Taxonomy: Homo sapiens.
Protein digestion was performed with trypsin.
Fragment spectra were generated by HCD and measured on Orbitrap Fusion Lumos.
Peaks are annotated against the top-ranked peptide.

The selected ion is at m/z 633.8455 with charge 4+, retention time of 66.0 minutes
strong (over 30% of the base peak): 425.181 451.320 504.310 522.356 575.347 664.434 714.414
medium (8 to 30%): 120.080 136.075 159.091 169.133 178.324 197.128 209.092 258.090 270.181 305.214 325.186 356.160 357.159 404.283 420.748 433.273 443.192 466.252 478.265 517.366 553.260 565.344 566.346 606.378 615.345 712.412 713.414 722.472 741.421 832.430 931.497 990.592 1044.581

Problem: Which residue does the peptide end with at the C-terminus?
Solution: K = lysine.

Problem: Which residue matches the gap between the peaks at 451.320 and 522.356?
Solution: The residue mass of alanine (A) is 71.037, which matches the gap of 71.036.

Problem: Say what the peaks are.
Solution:
* 120.08 = imm(F)
* 258.09 = PC(+57.02) internal
* 305.21 = whole tag
* 357.16 = PC(+57.02)V internal
* 433.27 = b1
* 451.32 = y1
* 504.31 = b2
* 522.36 = y2
* 575.35 = b3
* 722.47 = y4
* 832.43 = b5
* 931.50 = b6
* 1044.58 = b7

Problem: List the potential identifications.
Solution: (+304.21)-QAAPC(+57.02)VLFFDELDSIAK(+304.21) (confidence 0.99)